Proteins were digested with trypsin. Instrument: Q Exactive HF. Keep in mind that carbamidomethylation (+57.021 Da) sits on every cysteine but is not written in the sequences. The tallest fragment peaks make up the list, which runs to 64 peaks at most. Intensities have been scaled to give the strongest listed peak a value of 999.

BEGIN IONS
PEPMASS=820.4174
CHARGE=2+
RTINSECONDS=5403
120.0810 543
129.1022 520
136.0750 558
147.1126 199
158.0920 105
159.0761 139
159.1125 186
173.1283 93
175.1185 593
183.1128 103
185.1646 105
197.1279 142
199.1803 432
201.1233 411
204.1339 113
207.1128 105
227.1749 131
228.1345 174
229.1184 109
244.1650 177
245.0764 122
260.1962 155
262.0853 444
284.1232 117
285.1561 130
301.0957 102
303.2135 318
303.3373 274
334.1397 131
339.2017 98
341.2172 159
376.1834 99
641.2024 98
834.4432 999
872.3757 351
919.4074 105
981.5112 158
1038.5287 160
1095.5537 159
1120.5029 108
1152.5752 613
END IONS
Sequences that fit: {"LINM(ox)GGGFPANYITR": "99%"}
Molecular formula: C73H114N20O21S
Theoretical neutral mass: 1638.8188 Da
Error: +0.9 ppm
Explained intensity: 53%
Backbone bonds with an ion: 8 of 14
Measured neutral mass: 1638.820 Da
Assignments: 834.4432 = y7 | 1152.5752 = y11 | 175.1185 = y1 | 136.0750 = Y immonium | 120.0810 = F immonium | 262.0853 = int(NM(ox)) | 199.1803 = a2 | 228.1345 = int(IN) | 1038.5287 = y9 | 1095.5537 = y10 | 341.2172 = b3 | 981.5112 = y8 | 227.1749 = b2 | 158.0920 = y1-NH3